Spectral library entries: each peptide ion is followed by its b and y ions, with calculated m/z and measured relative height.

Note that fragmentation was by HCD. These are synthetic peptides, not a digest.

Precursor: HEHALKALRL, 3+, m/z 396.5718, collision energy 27
132.102 5 y1
202.587 8 b3^2
238.106 16 b4^2
267.109 20 b2
288.203 5 y2
294.648 5 b5^2
300.713 16 y5^2
357.255 6 y6^2
358.696 7 b6^2
392.774 4 y7^2
394.214 6 b7^2
401.287 19 y3
404.168 21 b3
461.303 14 y8^2
472.324 100 y4
475.205 54 b4
525.825 14 y9^2
588.289 21 b5
600.419 81 y5
713.503 15 y6
784.540 10 y7

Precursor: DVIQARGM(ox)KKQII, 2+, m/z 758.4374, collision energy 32
132.102 10 y1
215.103 28 b2
245.186 6 y2
328.187 9 b3
373.245 7 y3
501.340 16 y4
572.319 28 b10^2
594.848 6 y10^2
636.348 85 b11^2
651.390 9 y11^2
683.383 6 b6
692.890 100 b12^2
887.440 7 b8
1015.535 10 b9
1143.630 12 b10
1188.688 6 y10

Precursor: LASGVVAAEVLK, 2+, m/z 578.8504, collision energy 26
147.113 11 y1
185.128 64 b2
260.197 9 y2
272.160 14 b3
329.182 16 b4
359.265 6 y3
365.229 3 y7^2
414.763 4 y8^2
428.250 35 b5
443.274 1 y9^2
486.790 8 y10^2
488.308 5 y4
522.308 5 y11^2
527.319 12 b6
559.345 18 y5
598.356 4 b7
630.382 51 y6
669.393 1 b8
729.451 100 y7
798.436 2 b9
828.519 21 y8
885.540 20 y9
897.504 2 b10
972.572 72 y10
1010.588 2 b11
1043.609 14 y11

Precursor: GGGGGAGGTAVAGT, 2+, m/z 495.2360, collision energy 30
115.050 12 b2
120.066 100 y1
172.072 25 b3
177.087 78 y2
229.093 27 b4
248.124 17 y3
286.115 25 b5
347.193 7 y4
357.152 31 b6
414.173 5 b7
519.277 3 y6
572.242 5 b9
633.320 3 y8
643.279 29 b10
742.348 25 b11
813.385 14 b12
870.406 3 b13

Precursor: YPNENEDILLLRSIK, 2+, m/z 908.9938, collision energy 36
147.113 18 y1
260.197 2 y2
261.123 38 b2
347.229 11 y3
375.166 20 b3
503.330 34 y4
504.209 20 b4
600.372 2 y10^2
616.414 47 y5
618.252 7 b5
657.393 2 y11^2
721.914 3 y12^2
729.498 66 y6
735.883 2 b12^2
747.294 3 b6
778.936 12 y13^2
842.582 91 y7
862.321 14 b7
955.666 100 y8
1070.693 70 y9
1199.736 40 y10
1313.779 60 y11
1442.821 26 y12
1556.864 39 y13

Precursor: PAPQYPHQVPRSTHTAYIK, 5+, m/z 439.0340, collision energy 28
147.113 72 y1
169.097 100 b2
260.197 33 y2
394.208 42 b4
423.260 38 y3
460.225 5 b8^2
487.253 7 b13^3
494.297 47 y4
513.279 75 y13^3
532.939 17 b14^3
545.630 70 y14^3
557.272 15 b5
558.285 18 b10^2
566.622 3 b15^3
587.322 33 y10^2
590.301 13 b16^3
595.345 27 y5
599.985 25 y15^3
636.857 25 y11^2
642.671 7 y16^3
675.022 13 y17^3
679.852 8 b12^2
700.886 65 y12^2
769.415 28 y13^2
817.942 35 y14^2
899.473 3 y15^2

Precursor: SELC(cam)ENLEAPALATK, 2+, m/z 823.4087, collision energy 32
147.113 26 y1
217.082 70 b2
248.160 25 y2
319.198 31 y3
330.166 21 b3
432.282 17 y4
490.197 10 b4
503.319 8 y5
600.372 100 y6
671.409 57 y7
800.451 54 y8
846.366 7 b7
913.535 33 y9
1027.578 49 y10
1156.621 22 y11
1316.651 17 y12

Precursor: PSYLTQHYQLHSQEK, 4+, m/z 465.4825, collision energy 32
147.113 27 y1
185.092 40 b2
276.155 18 y2
314.656 13 y5^2
348.155 36 b3
371.198 2 y6^2
390.528 9 y9^3
404.214 4 y3
414.206 2 b7^2
456.895 2 b11^3
461.239 24 b4
466.897 11 y11^3
491.246 91 y4
495.738 7 b8^2
504.592 22 y12^3
516.759 31 y8^2
528.592 2 b13^3
558.946 9 y13^3
559.767 11 b9^2
562.287 11 b5
571.606 2 b14^3
585.289 100 y9^2
587.957 9 y14^3
616.309 4 b10^2
628.305 56 y5
649.318 16 y10^2
690.346 4 b6
699.842 96 y11^2
741.389 31 y6
756.384 96 y12^2
837.915 4 y13^2
869.448 22 y7
1032.511 44 y8
1169.570 22 y9

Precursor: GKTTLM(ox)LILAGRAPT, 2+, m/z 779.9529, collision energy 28
186.124 36 b2
217.118 45 y2
287.171 18 b3
388.219 9 b4
444.257 18 y4
501.278 73 y5
572.315 64 y6
636.379 18 b12^2
648.339 9 b6
671.897 45 b13^2
685.399 100 y7
761.423 18 b7
798.483 64 y8
874.507 27 b8
911.567 45 y9
987.591 18 b9
1058.603 64 y10
1171.687 18 y11
1272.734 18 y12
1373.782 18 y13

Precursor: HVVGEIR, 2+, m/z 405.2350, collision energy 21
175.119 3 y1
237.135 64 b2
288.203 29 y2
336.203 6 b3
474.267 13 y4
522.267 16 b5
573.336 100 y5
635.351 2 b6
672.404 28 y6

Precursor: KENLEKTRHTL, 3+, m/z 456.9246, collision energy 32
132.102 10 y1
233.150 24 y2
258.145 6 b2
314.182 3 y5^2
370.208 7 y3
372.188 6 b3
378.230 18 y6^2
442.751 4 y7^2
485.272 7 b4
499.293 13 y8^2
500.283 8 b8^2
526.310 14 y4
556.315 35 y9^2
568.812 15 b9^2
614.314 7 b5
619.336 8 b10^2
620.836 100 y10^2
627.357 46 y5
742.409 4 b6
755.452 37 y6
884.495 25 y7
997.579 4 y8
999.558 6 b8

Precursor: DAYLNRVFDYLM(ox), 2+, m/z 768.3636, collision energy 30
166.053 100 y1
187.071 8 b2
279.137 59 y2
350.135 17 b3
442.201 6 y3
463.219 3 b4
547.767 3 b9^2
557.228 2 y4
733.363 16 b6
832.431 11 b7
959.466 2 y7
979.500 22 b8
1073.508 9 y8
1094.526 69 b9
1186.593 9 y9
1257.590 43 b10
1370.674 28 b11

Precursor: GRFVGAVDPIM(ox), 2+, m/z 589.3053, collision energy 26
166.053 100 y1
279.137 9 y2
361.198 1 b3
376.190 77 y3
401.714 7 b8^2
450.240 31 b9^2
460.267 7 b4
491.217 28 y4
506.782 4 b10^2
517.288 2 b5
588.325 8 b6
590.285 2 y5
687.394 29 b7
718.344 3 y7
802.421 83 b8
899.473 7 b9
1012.557 58 b10

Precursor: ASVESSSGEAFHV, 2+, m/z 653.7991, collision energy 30
118.086 4 y1
159.076 17 b2
255.145 51 y2
258.145 12 b3
387.187 14 b4
402.214 15 y3
473.251 16 y4
574.765 8 y11^2
659.315 28 y6
746.347 48 y7
833.379 52 y8
920.411 100 y9
1049.453 81 y10
1148.522 12 y11